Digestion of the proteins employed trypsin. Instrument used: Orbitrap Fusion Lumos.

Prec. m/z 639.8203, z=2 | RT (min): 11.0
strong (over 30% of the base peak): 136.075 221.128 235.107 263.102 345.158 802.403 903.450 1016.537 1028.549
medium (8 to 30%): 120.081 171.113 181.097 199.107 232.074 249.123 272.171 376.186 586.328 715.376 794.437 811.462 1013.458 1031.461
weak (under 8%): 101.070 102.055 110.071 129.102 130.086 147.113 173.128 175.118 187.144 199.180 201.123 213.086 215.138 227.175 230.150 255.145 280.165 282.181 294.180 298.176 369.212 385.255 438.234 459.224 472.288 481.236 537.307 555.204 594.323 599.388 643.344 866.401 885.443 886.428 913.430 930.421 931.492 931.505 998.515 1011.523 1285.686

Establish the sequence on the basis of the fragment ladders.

The precursor appears at m/z 639.8203 with charge 2+; its neutral mass is 1277.626 Da.

y series (read from the C-terminus; start 19.018, water plus a proton):
y1 175.118: +156.100 = R
y2 272.171: +97.053 = P
y3 385.255: +113.084 = L/I
y4 472.288: +87.033 = S
y5 586.328: +114.040 = N
y6 715.376: +129.048 = E
y7 802.403: +87.027 = S
y8 903.450: +101.047 = T
y9 1016.537: +113.087 = L/I
Interval from the last y ion to the full peptide (MH+): 262.10 = a gap that may be D + F, or M + M (this step gives no order)

The b ions, taken from the N-terminus, build up from a proton (1.007):
b2 263.102: +262.095 = a gap that may be D + F, or M + M (this step gives no order)
b3 376.186: +113.084 = L/I

From these steps alone: <gap 262.095>LTSENSLPR. Read L as L or I.

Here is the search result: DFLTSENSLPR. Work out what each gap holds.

DF accounts for the 262.095 gap (calc. 262.095).
Calculated mass 1277.625 Da; observed 1277.626 Da.

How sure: 99%
Peak labels: [(175.118, "y(1) +R"), (272.171, "y(2) +P"), (385.255, "y(3) +L"), (472.288, "y(4) +S"), (586.328, "y(5) +N"), (715.376, "y(6) +E"), (802.403, "y(7) +S"), (903.450, "y(8) +T"), (1016.537, "y(9) +L"), (263.102, "b(2) +DF"), (376.186, "b(3) +L"), (255.145, "y(2)-NH3"), (885.443, "y(8)-H2O"), (886.428, "y(8)-NH3"), (998.515, "y(9)-H2O"), (459.224, "b(4)-H2O"), (235.107, "a(2)"), (173.128, "internal SL-CO"), (187.144, "internal LT-CO"), (201.123, "internal SL"), (215.138, "internal LT"), (280.165, "internal SLP-H2O"), (298.176, "internal SLP"), (102.055, "Imm-E"), (120.081, "Imm-F")]